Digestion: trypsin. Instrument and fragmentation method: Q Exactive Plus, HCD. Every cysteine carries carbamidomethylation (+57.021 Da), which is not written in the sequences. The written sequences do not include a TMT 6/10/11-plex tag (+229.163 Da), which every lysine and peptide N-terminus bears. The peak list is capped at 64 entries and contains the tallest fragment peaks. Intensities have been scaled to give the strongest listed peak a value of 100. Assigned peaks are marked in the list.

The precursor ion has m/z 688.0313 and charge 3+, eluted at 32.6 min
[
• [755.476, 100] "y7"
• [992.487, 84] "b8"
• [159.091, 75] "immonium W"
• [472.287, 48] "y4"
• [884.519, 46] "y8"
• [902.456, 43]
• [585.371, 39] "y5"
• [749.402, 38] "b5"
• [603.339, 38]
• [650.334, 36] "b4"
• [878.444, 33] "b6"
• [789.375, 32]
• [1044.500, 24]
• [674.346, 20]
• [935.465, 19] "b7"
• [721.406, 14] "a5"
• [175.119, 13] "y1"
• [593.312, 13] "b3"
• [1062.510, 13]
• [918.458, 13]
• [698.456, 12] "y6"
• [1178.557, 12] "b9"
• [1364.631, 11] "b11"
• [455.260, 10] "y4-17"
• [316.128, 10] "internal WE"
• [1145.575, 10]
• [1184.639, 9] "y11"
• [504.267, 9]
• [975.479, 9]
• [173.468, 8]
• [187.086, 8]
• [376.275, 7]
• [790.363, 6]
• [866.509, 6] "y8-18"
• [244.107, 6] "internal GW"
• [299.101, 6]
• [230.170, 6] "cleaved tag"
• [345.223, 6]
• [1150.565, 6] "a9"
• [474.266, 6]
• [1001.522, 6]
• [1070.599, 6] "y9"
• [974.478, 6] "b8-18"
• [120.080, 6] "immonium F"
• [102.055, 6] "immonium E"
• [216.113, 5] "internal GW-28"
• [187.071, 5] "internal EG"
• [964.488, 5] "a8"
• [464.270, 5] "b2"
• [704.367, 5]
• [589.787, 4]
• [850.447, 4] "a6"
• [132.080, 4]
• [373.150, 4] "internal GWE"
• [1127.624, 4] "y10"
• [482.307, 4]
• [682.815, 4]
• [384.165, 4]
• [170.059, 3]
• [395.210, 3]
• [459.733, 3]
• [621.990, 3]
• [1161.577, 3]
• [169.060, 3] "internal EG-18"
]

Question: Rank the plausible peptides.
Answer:
- SFEGVEGGWEGILPTVR	high